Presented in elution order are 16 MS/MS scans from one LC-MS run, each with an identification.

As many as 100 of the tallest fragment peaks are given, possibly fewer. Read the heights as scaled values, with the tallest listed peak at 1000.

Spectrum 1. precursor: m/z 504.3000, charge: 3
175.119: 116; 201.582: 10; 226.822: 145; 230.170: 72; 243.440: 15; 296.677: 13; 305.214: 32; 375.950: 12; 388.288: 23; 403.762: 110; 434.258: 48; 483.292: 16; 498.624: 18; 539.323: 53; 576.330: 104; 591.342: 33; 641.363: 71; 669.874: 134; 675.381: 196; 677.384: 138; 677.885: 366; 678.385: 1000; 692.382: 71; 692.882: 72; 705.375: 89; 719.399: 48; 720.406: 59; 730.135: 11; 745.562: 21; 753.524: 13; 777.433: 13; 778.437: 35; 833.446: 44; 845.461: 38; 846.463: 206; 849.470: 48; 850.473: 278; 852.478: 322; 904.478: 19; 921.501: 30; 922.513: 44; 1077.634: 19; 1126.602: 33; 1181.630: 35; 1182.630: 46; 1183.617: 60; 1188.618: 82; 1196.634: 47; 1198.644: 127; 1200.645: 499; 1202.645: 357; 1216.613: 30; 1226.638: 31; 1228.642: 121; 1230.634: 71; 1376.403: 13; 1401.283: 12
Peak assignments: 175.119 [y(1) +R] | 403.762 [y(4)++ +QAK(+304.21)] | 1077.634 [y(7) +AAE] | 539.323 [y(7)++] | 434.258 [b(1) +(+304.21)-E] | 576.330 [b(3) +AA] | 705.375 [b(4) +E] | 904.478 [b(6) +QA] | 677.384 [a(4)] | 498.624 [parent-NH3+++] | 305.214 [whole tag]
Putative peptide: (+304.21)-EAAEQAK(+304.21)R
Reliability: fairly confident, 90%
Precursor error: +1.4 ppm

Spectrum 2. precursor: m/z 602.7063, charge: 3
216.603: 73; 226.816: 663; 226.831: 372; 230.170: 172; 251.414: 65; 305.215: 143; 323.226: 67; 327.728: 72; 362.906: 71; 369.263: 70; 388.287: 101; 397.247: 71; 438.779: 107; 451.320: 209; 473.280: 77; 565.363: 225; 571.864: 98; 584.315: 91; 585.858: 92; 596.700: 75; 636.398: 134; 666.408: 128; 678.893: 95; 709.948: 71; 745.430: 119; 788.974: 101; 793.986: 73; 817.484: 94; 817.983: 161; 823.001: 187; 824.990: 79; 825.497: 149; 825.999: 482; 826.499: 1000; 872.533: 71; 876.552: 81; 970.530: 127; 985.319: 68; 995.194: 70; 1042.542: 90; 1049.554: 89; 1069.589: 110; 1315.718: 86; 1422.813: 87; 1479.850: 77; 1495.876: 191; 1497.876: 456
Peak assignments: 451.320 [y(1) +K(+304.21)] | 565.363 [y(2) +N] | 636.398 [y(3) +A] | 970.530 [y(6) +NGY] | 1069.589 [y(7) +V] | 369.263 [b(1)++ +(+304.21)-K(+304.21)] | 585.858 [b(5)++] | 596.700 [parent-H2O+++] | 305.215 [whole tag]
Putative peptide: (+304.21)-K(+304.21)VNGYANK(+304.21)
Reliability: fairly confident, 90%
Precursor error: -0.6 ppm

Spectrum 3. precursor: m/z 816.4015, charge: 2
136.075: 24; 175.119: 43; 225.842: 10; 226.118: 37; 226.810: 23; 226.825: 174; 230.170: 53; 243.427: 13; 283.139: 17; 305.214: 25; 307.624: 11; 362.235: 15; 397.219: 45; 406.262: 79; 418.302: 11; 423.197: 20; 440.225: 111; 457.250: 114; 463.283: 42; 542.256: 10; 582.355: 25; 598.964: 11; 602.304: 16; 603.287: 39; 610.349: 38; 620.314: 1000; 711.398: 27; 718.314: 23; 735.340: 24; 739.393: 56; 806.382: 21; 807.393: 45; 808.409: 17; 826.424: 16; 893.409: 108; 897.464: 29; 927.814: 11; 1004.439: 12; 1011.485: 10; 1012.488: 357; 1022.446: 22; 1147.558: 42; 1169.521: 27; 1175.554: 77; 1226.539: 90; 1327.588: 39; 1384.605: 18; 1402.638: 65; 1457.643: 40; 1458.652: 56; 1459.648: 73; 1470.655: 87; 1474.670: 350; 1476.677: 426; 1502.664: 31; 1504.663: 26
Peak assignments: 175.119 [y(1) +R] | 457.250 [y(4) +PQG] | 620.314 [y(5) +Y] | 735.340 [y(6) +D] | 806.382 [y(7) +A] | 893.409 [y(8) +S] | 1022.446 [y(9) +E] | 1169.521 [y(10) +F] | 1226.539 [y(11) +G] | 406.262 [b(1) +(+304.21)-T] | 463.283 [b(2) +G] | 610.349 [b(3) +F] | 739.393 [b(4) +E] | 826.424 [b(5) +S] | 897.464 [b(6) +A] | 1012.488 [b(7) +D] | 1175.554 [b(8) +Y] | 440.225 [y(4)-NH3] | 603.287 [y(5)-NH3] | 718.314 [y(6)-NH3] | 1004.439 [y(9)-H2O] | 808.409 [b(5)-H2O] | 582.355 [a(3)] | 711.398 [a(4)] | 1147.558 [a(8)] | 807.393 [parent-H2O++] | 226.118 [internal PQ] | 283.139 [internal PQG] | 136.075 [imm Y] | 305.214 [whole tag]
Putative peptide: (+304.21)-TGFESADYPQGR
Reliability: confident, 99%
Precursor error: -1.7 ppm

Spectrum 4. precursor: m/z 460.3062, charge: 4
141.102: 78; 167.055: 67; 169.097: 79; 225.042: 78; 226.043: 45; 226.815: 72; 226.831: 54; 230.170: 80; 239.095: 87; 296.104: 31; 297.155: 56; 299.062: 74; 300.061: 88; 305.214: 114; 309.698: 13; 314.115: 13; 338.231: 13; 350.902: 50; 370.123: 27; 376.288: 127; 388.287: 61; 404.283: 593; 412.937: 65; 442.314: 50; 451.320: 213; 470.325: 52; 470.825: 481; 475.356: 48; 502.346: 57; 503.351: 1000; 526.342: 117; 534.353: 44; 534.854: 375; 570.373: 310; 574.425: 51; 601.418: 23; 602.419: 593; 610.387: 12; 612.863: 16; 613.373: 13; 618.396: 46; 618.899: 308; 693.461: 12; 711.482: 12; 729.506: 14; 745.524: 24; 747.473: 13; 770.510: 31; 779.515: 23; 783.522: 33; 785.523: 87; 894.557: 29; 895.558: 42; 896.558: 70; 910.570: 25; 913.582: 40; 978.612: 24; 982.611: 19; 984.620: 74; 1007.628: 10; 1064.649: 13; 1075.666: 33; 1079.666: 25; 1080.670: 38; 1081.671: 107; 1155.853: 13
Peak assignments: 451.320 [y(1) +K(+304.21)] | 442.314 [y(2)++ +K(+304.21)] | 470.825 [y(3)++ +G] | 534.854 [y(4)++ +Q] | 570.373 [y(5)++ +A] | 618.899 [y(6)++ +P] | 412.937 [y(6)+++] | 404.283 [b(1) +(+304.21)-V] | 503.351 [b(2) +V] | 602.419 [b(3) +V] | 770.510 [b(5) +PA] | 526.342 [y(4)-NH3++] | 610.387 [y(6)-NH3++] | 376.288 [a(1)] | 475.356 [a(2)] | 574.425 [a(3)] | 141.102 [internal PA-CO] | 169.097 [internal PA] | 297.155 [internal PAQ] | 305.214 [whole tag]
Putative peptide: (+304.21)-VVVPAQGK(+304.21)K(+304.21)
Reliability: confident, 99%
Precursor error: -0.8 ppm

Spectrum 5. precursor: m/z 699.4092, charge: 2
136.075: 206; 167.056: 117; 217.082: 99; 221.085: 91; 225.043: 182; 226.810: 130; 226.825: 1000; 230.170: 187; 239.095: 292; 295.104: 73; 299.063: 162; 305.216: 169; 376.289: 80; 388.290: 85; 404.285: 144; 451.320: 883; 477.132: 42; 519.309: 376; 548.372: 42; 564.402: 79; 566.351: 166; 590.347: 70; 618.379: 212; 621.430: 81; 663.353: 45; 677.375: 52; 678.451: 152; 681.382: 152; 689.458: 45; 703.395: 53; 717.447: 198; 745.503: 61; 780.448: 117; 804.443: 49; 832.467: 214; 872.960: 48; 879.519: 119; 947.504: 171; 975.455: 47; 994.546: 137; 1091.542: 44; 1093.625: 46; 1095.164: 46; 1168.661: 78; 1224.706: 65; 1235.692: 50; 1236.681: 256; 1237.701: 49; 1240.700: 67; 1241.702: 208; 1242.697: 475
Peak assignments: 451.320 [y(1) +K(+304.21)] | 566.351 [y(2) +D] | 681.382 [y(3) +D] | 780.448 [y(4) +V] | 879.519 [y(5) +V] | 994.546 [y(6) +D] | 404.285 [b(1) +(+304.21)-V] | 519.309 [b(2) +D] | 618.379 [b(3) +V] | 717.447 [b(4) +V] | 832.467 [b(5) +D] | 947.504 [b(6) +D] | 663.353 [y(3)-H2O] | 376.289 [a(1)] | 689.458 [a(4)] | 305.216 [whole tag]
Putative peptide: (+304.21)-VDVVDDK(+304.21)
Reliability: confident, 99%
Precursor error: -1.5 ppm

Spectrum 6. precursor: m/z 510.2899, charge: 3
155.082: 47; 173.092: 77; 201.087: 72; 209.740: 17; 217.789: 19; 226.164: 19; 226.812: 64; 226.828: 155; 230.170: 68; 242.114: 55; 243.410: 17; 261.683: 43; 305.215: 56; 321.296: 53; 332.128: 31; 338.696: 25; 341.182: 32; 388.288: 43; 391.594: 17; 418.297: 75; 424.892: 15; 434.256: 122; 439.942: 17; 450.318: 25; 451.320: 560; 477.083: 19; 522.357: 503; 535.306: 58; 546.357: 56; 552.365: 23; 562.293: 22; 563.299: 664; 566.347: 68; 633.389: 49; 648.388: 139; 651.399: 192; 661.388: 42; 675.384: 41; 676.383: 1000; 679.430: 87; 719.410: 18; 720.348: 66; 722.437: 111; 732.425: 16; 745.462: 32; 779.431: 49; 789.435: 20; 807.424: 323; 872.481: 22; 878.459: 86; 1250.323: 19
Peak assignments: 451.320 [y(1) +K(+304.21)] | 226.164 [y(1)++] | 522.357 [y(2) +A] | 261.683 [y(2)++] | 651.399 [y(3) +E] | 722.437 [y(4) +A] | 434.256 [b(1) +(+304.21)-E] | 563.299 [b(2) +E] | 676.383 [b(3) +L] | 807.424 [b(4) +M] | 878.459 [b(5) +A] | 633.389 [y(3)-H2O] | 535.306 [a(2)] | 648.388 [a(3)] | 779.431 [a(4)] | 173.092 [internal AE-CO] | 201.087 [internal AE] | 332.128 [internal MAE] | 305.215 [whole tag]
Putative peptide: (+304.21)-EELMAEAK(+304.21)
Reliability: confident, 99%
Precursor error: +1.0 ppm

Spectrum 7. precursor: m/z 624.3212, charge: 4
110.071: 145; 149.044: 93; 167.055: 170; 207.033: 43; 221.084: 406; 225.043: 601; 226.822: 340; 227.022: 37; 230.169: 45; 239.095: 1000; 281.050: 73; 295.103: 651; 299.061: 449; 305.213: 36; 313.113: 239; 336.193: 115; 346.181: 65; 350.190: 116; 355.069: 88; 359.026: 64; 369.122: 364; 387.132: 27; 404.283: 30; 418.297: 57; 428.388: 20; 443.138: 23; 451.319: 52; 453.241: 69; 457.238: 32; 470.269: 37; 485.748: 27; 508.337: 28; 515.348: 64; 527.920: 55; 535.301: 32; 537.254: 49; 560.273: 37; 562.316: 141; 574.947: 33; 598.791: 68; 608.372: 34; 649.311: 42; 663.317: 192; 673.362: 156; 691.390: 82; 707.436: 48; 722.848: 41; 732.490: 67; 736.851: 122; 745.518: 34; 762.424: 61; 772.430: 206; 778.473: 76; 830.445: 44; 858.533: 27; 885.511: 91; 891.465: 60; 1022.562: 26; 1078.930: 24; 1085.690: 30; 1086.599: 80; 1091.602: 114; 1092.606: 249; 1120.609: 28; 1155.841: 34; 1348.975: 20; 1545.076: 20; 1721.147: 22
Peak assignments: 346.181 [y(3) +NGR] | 560.273 [y(5) +VD] | 673.362 [y(6) +I] | 772.430 [y(7) +V] | 885.511 [y(8) +L] | 1022.562 [y(9) +H] | 562.316 [b(3) +(+304.21)-EAG] | 350.190 [b(4)++ +H] | 457.238 [b(6)++ +VD] | 485.748 [b(7)++ +G] | 598.791 [b(9)++ +PE] | 663.317 [b(10)++ +E] | 736.851 [b(11)++ +F] | 537.254 [b(12)+++ +H] | 574.947 [b(13)+++ +L] | 110.071 [imm H] | 305.213 [whole tag]
Putative peptide: (+304.21)-EAGHVDGPEEFHLVIVDNGR
Reliability: confident, 99%
Precursor error: -0.6 ppm

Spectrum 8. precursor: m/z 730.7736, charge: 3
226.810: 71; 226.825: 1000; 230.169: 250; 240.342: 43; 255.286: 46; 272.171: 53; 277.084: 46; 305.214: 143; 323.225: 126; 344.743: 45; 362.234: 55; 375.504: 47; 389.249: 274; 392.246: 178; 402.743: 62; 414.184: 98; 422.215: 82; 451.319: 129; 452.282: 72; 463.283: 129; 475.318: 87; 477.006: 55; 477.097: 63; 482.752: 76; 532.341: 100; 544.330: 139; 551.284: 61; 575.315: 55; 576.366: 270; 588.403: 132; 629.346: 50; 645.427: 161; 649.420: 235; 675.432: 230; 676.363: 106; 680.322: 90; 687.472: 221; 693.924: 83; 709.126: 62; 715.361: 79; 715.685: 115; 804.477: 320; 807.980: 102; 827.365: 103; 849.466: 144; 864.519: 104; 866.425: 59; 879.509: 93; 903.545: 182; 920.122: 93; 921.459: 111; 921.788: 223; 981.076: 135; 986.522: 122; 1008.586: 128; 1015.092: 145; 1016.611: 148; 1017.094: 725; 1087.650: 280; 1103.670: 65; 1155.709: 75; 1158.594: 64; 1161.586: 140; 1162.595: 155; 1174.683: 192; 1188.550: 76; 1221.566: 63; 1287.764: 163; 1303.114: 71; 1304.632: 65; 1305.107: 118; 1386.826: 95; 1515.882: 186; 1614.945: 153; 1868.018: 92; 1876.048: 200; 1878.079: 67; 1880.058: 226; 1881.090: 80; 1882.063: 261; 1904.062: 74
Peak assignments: 451.319 [y(1) +K(+304.21)] | 649.420 [y(3) +PT] | 1087.650 [y(7)] | 544.330 [y(7)++] | 1174.683 [y(8) +S] | 1287.764 [y(9) +L] | 1386.826 [y(10) +V] | 693.924 [y(10)++] | 1515.882 [y(11) +E] | 1614.945 [y(12) +V] | 807.980 [y(12)++] | 864.519 [y(13)++ +I] | 392.246 [b(1) +(+304.21)-S] | 463.283 [b(2) +A] | 576.366 [b(3) +I] | 675.432 [b(4) +V] | 804.477 [b(5) +E] | 903.545 [b(6) +V] | 1103.670 [b(8) +LS] | 305.214 [whole tag]
Putative peptide: (+304.21)-SAIVEVLSPGQRPTK(+304.21)
Reliability: confident, 99%
Precursor error: -1.8 ppm

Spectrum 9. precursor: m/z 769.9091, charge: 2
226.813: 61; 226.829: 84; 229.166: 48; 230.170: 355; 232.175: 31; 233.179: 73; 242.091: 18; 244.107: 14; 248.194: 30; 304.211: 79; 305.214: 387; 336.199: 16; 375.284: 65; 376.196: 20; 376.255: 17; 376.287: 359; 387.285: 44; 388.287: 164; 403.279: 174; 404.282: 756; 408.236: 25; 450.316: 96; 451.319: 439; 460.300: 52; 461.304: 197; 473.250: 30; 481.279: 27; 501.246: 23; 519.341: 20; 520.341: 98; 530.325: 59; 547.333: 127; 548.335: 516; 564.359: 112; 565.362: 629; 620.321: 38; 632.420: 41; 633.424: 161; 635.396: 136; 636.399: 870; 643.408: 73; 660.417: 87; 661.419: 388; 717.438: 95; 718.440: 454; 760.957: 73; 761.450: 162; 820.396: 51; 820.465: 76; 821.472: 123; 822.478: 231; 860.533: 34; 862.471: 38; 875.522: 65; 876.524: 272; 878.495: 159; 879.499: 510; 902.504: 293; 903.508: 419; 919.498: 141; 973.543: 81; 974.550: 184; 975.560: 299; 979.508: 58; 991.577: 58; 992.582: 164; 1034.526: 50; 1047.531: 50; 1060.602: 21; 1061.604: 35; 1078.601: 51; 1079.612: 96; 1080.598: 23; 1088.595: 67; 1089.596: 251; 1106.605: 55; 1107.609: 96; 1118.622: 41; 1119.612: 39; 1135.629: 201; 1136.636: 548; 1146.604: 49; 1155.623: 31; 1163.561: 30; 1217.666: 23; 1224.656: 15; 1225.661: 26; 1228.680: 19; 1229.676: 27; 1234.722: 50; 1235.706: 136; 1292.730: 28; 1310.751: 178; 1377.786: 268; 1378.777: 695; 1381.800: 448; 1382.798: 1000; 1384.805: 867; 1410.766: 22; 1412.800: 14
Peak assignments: 919.498 [y(8)] | 1034.526 [y(9) +D] | 1163.561 [y(10) +E] | 376.255 [b(1) +(+304.21)-A] | 620.321 [b(3) +ED] | 820.396 [b(5) +EA] | 1047.531 [b(7) +IN] | 1146.604 [b(8) +V] | 376.196 [y(3)-NH3] | 305.214 [whole tag]
Putative peptide: (+304.21)-AEDEAINVFAR
Reliability: fairly confident, 90%
Precursor error: -1.6 ppm
Apparently also in the isolation window: (+304.21)-VGSLGWANK(+304.21)/2 at m/z 770.46, with 451.319 [y(1)] | 461.304 [b(2)] | 548.335 [b(3)] | 565.362 [y(2)] | 636.399 [y(3)] | 661.419 [b(4)] | 718.440 [b(5)] | 822.478 [y(4)] | 879.499 [y(5)] | 975.560 [b(7)] | 992.582 [y(6)] | 1079.612 [y(7)] | 1089.596 [b(8)] | 1136.636 [y(8)]

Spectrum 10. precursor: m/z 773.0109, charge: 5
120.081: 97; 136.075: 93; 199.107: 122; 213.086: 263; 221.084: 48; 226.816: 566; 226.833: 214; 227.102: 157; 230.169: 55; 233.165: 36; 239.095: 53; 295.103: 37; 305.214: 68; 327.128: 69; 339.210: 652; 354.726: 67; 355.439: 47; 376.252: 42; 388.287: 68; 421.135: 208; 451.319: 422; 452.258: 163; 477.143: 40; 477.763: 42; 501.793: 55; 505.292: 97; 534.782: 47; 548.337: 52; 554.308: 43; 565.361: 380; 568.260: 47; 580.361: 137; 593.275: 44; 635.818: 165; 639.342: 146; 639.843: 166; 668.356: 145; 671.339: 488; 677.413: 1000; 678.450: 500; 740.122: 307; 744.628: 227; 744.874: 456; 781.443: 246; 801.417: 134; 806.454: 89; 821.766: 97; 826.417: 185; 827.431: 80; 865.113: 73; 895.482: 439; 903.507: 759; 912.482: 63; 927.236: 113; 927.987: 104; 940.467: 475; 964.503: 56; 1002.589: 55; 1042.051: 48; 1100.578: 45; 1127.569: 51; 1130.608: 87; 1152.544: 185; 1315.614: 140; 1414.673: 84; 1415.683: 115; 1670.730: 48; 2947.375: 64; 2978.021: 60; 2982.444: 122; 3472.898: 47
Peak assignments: 451.319 [y(1) +K(+304.21)] | 565.361 [y(2) +N] | 678.450 [y(3) +L] | 1130.608 [y(14)++] | 477.763 [b(6)++] | 534.782 [b(8)++ +GG] | 635.818 [b(10)++ +MA] | 671.339 [b(11)++ +A] | 744.874 [b(12)++ +F] | 801.417 [b(13)++ +I] | 548.337 [y(2)-NH3] | 1002.589 [y(6)-NH3] | 501.793 [y(6)-NH3++] | 120.081 [imm F] | 305.214 [whole tag]
Putative peptide: (+304.21)-RGAFAM(+15.99)GGMAAFIPSK(+304.21)DEEHNNQVLNK(+304.21)
Reliability: fairly confident, 90%
Precursor error: -2.6 ppm

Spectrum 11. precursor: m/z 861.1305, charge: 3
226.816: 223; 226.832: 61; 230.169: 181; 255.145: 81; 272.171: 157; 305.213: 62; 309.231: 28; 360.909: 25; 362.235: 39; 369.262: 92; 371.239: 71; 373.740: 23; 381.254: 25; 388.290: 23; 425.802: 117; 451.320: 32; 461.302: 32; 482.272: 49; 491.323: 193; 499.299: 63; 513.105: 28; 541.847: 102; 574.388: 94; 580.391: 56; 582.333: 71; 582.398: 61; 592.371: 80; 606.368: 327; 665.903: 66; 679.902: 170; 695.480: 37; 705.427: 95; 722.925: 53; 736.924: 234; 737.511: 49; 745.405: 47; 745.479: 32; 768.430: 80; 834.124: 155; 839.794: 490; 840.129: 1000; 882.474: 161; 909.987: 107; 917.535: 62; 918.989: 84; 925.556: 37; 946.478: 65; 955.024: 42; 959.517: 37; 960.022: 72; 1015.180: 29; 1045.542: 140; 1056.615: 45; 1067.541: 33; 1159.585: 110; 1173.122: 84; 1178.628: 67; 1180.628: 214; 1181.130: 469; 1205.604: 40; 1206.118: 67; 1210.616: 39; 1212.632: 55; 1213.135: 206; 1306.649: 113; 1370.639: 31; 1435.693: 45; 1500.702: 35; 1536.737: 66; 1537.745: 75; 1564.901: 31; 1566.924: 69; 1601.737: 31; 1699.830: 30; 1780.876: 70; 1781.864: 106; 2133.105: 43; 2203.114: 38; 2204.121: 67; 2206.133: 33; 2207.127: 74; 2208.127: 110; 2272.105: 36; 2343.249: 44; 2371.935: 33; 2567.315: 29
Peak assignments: 272.171 [y(2) +PR] | 371.239 [y(3) +V] | 499.299 [y(4) +Q] | 745.405 [y(6) +VM(+15.99)] | 946.478 [y(8) +NS] | 1370.639 [y(11) +FNY] | 737.511 [b(1) +(+304.21)-K(+304.21)] | 369.262 [b(1)++] | 425.802 [b(2)++ +L] | 491.323 [b(3)++ +M] | 541.847 [b(4)++ +T] | 606.368 [b(5)++ +E] | 679.902 [b(6)++ +F] | 736.924 [b(7)++ +N] | 918.989 [b(10)++ +YNS] | 255.145 [y(2)-NH3] | 482.272 [y(4)-NH3] | 582.333 [y(5)-CH4SO] | 768.430 [y(7)-CH4SO] | 882.474 [y(8)-CH4SO] | 1045.542 [y(9)-CH4SO] | 1159.585 [y(10)-CH4SO] | 1306.649 [y(11)-CH4SO] | 1435.693 [y(12)-CH4SO] | 1536.737 [y(13)-CH4SO] | 1780.876 [y(15)-CH4SO] | 909.987 [b(10)-H2O++] | 959.517 [b(11)-H2O++] | 2343.249 [b(15)-CH4SO] | 839.794 [parent-CH4SO+++] | 305.213 [whole tag] | 840.129 [parent-CH4SO+++ M+1] | 960.022 [b(11)-H2O++ M+1] | 1537.745 [y(13)-CH4SO M+1] | 1781.864 [y(15)-CH4SO M+1]
Putative peptide: (+304.21)-K(+304.21)LMTEFNYNSVM(+15.99)QVPR
Reliability: confident, 99%
Precursor error: +0.3 ppm

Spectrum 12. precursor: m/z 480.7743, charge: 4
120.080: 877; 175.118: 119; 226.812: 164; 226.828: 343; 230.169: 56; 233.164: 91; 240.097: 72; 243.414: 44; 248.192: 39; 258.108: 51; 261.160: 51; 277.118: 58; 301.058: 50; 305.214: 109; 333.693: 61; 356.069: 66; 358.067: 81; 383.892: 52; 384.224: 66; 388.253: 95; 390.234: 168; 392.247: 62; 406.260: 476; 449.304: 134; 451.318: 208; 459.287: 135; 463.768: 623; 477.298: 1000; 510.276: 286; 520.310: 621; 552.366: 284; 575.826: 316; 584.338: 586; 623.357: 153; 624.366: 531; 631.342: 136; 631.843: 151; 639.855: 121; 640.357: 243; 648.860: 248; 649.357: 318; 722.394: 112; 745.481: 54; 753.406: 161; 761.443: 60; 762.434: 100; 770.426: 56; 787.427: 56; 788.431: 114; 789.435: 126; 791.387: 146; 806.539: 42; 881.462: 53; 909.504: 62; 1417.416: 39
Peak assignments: 175.118 [y(1) +R] | 510.276 [y(4) +PHT] | 333.693 [y(5)++ +R] | 390.234 [y(6)++ +I] | 463.768 [y(7)++ +F] | 520.310 [y(8)++ +L] | 584.338 [y(9)++ +Q] | 648.860 [y(10)++ +E] | 722.394 [y(11)++ +F] | 406.260 [b(1) +(+304.21)-T] | 477.298 [b(2) +A] | 624.366 [b(3) +F] | 753.406 [b(4) +E] | 881.462 [b(5) +Q] | 761.443 [y(6)-H2O] | 762.434 [y(6)-NH3] | 909.504 [y(7)-NH3] | 575.826 [y(9)-NH3++] | 639.855 [y(10)-H2O++] | 459.287 [b(2)-H2O] | 449.304 [a(2)] | 233.164 [internal LF-CO] | 240.097 [internal EQ-H2O] | 258.108 [internal EQ] | 261.160 [internal LF] | 277.118 [internal FE] | 120.080 [imm F] | 305.214 [whole tag] | 649.357 [y(10)++ M+1]
Putative peptide: (+304.21)-TAFEQLFIRPHTR
Reliability: confident, 99%
Precursor error: -1.1 ppm

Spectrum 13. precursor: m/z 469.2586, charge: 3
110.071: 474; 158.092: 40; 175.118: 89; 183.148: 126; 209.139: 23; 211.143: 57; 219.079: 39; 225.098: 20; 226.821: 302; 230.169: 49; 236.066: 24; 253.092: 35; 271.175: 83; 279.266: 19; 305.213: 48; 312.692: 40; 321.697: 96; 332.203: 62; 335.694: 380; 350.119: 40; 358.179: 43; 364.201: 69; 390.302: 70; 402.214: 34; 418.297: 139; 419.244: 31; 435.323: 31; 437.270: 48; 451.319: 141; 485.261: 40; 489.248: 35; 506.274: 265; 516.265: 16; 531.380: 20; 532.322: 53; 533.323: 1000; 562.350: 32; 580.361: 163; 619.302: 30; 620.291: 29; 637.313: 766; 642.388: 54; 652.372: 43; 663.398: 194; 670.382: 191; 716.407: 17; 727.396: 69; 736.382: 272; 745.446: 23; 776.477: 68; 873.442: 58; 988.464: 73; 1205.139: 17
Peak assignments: 175.118 [y(1) +R] | 419.244 [y(3) +ML] | 506.274 [y(4) +S] | 637.313 [y(5) +M] | 736.382 [y(6) +V] | 873.442 [y(7) +H] | 988.464 [y(8) +D] | 418.297 [b(1) +(+304.21)-I] | 533.323 [b(2) +D] | 670.382 [b(3) +H] | 335.694 [b(3)++] | 158.092 [y(1)-NH3] | 271.175 [y(2)-NH3] | 402.214 [y(3)-NH3] | 489.248 [y(4)-NH3] | 619.302 [y(5)-H2O] | 620.291 [y(5)-NH3] | 652.372 [b(3)-H2O] | 485.261 [b(6)-H2O++] | 390.302 [a(1)] | 642.388 [a(3)] | 219.079 [internal MS] | 225.098 [internal DH-CO] | 253.092 [internal DH] | 350.119 [internal MSM] | 110.071 [imm H] | 305.213 [whole tag]
Putative peptide: (+304.21)-IDHVMSMLR
Reliability: confident, 99%
Precursor error: -0.2 ppm

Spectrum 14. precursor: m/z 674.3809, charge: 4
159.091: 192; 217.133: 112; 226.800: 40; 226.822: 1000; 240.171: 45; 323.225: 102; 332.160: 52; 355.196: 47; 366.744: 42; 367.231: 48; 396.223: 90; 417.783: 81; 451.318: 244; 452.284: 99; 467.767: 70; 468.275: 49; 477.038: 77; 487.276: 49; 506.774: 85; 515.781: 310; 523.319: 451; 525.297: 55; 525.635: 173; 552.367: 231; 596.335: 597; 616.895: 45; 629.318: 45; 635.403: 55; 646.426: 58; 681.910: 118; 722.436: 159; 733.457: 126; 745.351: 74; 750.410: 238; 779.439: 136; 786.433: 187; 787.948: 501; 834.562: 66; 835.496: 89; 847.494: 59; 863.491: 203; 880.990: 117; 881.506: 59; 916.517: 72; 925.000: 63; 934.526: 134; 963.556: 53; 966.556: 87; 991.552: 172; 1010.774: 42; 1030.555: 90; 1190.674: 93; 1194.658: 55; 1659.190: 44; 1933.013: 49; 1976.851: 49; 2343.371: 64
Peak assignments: 834.562 [y(4)] | 417.783 [y(4)++] | 681.910 [y(9)++] | 787.948 [y(11)++ +PD] | 525.635 [y(11)+++] | 880.990 [y(12)++ +W] | 452.284 [b(1) +(+304.21)-F] | 523.319 [b(2) +A] | 733.457 [b(4) +PL] | 847.494 [b(5) +N] | 934.526 [b(6) +S] | 779.439 [y(11)-NH3++] | 916.517 [b(6)-H2O] | 396.223 [internal APLN] | 159.091 [imm W]
Putative peptide: (+304.21)-FAPLNSWPDNVSLDK(+304.21)ARR
Reliability: fairly confident, 90%
Precursor error: +1.7 ppm
Apparently also in the isolation window: (+304.21)-YGAPGLQPFSM(+15.99)TK(+304.21)/3 at m/z 674.37, with 451.318 [y(1)] | 525.297 [b(2)] | 552.367 [y(2)] | 596.335 [b(3)] | 750.410 [b(5)] | 786.433 [y(4)] | 863.491 [b(6)] | 991.552 [b(7)] | 1030.555 [y(6)]

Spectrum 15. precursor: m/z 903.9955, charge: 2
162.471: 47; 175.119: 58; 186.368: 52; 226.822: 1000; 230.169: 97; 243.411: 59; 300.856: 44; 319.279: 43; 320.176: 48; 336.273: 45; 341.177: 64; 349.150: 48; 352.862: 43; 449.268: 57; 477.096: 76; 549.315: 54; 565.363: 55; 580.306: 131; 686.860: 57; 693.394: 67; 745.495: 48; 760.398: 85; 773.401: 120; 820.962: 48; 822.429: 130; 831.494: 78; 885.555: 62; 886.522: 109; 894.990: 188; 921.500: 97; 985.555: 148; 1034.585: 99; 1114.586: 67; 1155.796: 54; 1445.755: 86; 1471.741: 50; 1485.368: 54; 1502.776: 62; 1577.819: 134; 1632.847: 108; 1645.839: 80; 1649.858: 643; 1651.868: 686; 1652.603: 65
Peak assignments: 175.119 [y(1) +R] | 549.315 [y(4) +NFI] | 773.401 [y(6) +HS] | 985.555 [y(8) +VL] | 1114.586 [y(9) +E] | 1445.755 [y(12) +SMI] | 449.268 [b(2) +(+304.21)-GS] | 580.306 [b(3) +M] | 693.394 [b(4) +I] | 822.429 [b(5) +E] | 921.500 [b(6) +V] | 1034.585 [b(7) +L] | 686.860 [b(10)++ +HSN] | 760.398 [b(11)++ +F] | 1632.847 [b(12) +I] | 1502.776 [b(11)-NH3] | 894.990 [parent-H2O++] | 349.150 [internal SNF]
Putative peptide: (+304.21)-GSMIEVLHSNFIR
Reliability: confident, 99%
Precursor error: -1.0 ppm

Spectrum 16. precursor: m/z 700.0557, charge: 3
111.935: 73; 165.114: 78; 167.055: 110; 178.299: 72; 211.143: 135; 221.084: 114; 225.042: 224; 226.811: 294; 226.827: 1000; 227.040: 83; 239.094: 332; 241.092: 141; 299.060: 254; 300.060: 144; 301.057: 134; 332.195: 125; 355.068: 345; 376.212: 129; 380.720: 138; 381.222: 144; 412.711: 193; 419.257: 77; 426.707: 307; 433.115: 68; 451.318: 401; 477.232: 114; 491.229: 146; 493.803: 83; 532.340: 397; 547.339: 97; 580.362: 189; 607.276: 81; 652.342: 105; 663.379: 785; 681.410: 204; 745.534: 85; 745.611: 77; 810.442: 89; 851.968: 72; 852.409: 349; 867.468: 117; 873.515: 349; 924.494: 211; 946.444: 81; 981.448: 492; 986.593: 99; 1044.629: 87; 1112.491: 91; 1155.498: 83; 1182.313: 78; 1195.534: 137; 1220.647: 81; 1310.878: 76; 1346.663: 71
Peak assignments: 451.318 [y(1) +K(+304.21)] | 580.362 [y(2) +E] | 681.410 [y(3) +T] | 810.442 [y(4) +E] | 867.468 [y(5) +G] | 924.494 [y(6) +G] | 419.257 [b(1) +(+304.21)-N] | 532.340 [b(2) +L] | 663.379 [b(3) +M] | 873.515 [b(5) +PL] | 986.593 [b(6) +L]
Putative peptide: (+304.21)-NLMPLLGMGGETEK(+304.21)
Reliability: confident, 99%
Precursor error: -0.3 ppm

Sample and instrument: Proteins were digested with trypsin. Instrument = Orbitrap Fusion Lumos.